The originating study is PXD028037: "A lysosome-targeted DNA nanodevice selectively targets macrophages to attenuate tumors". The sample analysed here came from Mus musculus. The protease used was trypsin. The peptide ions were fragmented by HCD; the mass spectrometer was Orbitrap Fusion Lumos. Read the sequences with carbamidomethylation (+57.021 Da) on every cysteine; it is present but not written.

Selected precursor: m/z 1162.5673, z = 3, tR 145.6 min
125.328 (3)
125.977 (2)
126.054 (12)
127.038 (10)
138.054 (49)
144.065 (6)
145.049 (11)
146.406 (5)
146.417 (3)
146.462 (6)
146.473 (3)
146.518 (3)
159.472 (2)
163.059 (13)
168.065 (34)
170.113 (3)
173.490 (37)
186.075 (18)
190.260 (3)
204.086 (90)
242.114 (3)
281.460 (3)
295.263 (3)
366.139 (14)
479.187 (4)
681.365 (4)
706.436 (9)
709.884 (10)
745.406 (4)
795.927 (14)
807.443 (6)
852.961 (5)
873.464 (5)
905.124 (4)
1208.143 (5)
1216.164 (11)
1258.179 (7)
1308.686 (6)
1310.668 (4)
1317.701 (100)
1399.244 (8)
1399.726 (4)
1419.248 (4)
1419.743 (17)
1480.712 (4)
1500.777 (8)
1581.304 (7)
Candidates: no reliable match
Precursor neutral mass: 3484.680 Da